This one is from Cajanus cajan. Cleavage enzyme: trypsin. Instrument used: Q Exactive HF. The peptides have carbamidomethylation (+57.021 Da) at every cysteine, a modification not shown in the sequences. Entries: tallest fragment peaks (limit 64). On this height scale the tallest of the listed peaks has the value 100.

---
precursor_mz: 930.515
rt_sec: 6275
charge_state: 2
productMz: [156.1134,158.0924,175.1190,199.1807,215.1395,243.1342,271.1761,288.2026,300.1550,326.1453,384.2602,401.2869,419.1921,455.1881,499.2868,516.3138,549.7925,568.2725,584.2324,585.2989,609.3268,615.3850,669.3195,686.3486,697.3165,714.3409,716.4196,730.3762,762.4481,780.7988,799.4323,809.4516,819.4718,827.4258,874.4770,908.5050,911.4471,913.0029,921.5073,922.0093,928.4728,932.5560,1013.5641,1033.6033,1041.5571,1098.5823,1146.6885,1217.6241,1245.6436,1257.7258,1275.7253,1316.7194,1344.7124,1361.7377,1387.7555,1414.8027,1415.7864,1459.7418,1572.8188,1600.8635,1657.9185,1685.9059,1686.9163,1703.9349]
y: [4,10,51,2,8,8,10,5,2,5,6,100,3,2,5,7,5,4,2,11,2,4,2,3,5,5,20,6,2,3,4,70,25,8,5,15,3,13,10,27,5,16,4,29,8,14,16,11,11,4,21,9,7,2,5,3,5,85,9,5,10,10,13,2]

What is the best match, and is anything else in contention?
{"LEGEREITLGFVDLLR": "99%"}

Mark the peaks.
y1 (175.1190), y2 (288.2026), y3 (401.2869), y4 (516.3138), y5 (615.3850), y6 (762.4481), y7 (819.4718), y8 (932.5560), y9 (1033.6033), y10 (1146.6885), y11 (1275.7253), y12++ (716.4196), y14++ (809.4516), b2 (243.1342), b3 (300.1550), b5 (585.2989), b6 (714.3409), b7 (827.4258), b8 (928.4728), b9 (1041.5571), b10 (1098.5823), b10++ (549.7925), b11 (1245.6436), b12 (1344.7124), b13 (1459.7418), b13++ (730.3762), b14 (1572.8188), b15 (1685.9059), y1-NH3 (158.0924), y2-NH3 (271.1761), y3-NH3 (384.2602), y4-NH3 (499.2868), y11-H2O (1257.7258), y12-NH3 (1414.8027), y14-NH3 (1600.8635), b5-NH3 (568.2725), b6-NH3 (697.3165), b8-NH3 (911.4471), a2 (215.1395), a6 (686.3486), a7 (799.4323), a9 (1013.5641), a12 (1316.7194), a15 (1657.9185), prec-H2O++ (921.5073), prec-NH3++ (922.0093), int GFVD (419.1921), b15 M+1 (1686.9163)

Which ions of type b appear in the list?
b2, b3, b5, b6, b7, b8, b9, b10, b11, b12, b13, b14 and b15.

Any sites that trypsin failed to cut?
1 missed, following R5.

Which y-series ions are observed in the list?
y1, y2, y3, y4, y5, y6, y7, y8, y9, y10, y11, y12 and y14.